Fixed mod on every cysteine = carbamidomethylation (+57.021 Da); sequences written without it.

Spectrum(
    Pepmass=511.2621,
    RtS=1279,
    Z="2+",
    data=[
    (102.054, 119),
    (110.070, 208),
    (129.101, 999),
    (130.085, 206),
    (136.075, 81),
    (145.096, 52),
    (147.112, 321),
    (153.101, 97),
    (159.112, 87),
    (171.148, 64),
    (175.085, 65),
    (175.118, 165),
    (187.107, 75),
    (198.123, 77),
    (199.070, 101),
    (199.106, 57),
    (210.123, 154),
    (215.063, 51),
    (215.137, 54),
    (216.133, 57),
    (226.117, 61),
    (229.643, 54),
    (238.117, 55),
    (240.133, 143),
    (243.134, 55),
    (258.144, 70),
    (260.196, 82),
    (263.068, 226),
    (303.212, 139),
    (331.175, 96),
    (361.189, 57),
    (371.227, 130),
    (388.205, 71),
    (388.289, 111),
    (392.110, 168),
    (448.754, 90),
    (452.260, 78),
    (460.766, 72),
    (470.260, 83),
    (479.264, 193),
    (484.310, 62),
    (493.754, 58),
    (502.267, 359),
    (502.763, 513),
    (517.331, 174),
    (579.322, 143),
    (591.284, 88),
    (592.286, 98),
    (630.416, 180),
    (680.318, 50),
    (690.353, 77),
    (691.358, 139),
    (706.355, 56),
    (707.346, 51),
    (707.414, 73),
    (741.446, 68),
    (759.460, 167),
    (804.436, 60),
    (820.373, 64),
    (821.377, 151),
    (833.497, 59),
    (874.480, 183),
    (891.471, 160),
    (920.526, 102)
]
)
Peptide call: M(ox)DEIEKIK - 99%
Elemental formula: C43H76N10O16S; Monoisotopic mass: 1020.5161 Da; Explained intensity: 42%; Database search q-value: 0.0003; Protein match: DUF1963 domain-containing protein (Fjoh_2142, A5FI00); Residues: 1-8; Protein's organism: Flavobacterium johnsoniae; Observed mass: 1020.510 Da; Order taken from the database: none
Peak assignments: 147.112 y1; 260.196 y2; 388.289 y3; 517.331 y4; 630.416 y5; 759.460 y6; 874.480 y7; 263.068 b2; 392.110 b3; 129.101 y1-H2O; 130.085 y1-NH3; 741.446 y6-H2O; 371.227 y6-H2O++; 199.070 b2-CH4SO; 479.264 prec-CH4SO++; 484.310 int IEKI; 102.054 immonium E

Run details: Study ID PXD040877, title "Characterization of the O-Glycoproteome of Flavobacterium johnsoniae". Sampled organism(s): Flavobacterium johnsoniae UW101. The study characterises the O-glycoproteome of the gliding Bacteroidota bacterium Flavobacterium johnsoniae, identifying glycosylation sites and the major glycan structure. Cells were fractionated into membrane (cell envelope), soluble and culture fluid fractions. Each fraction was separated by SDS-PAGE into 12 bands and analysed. Peptides were produced with trypsin as the protease. Recorded on Orbitrap Fusion Lumos.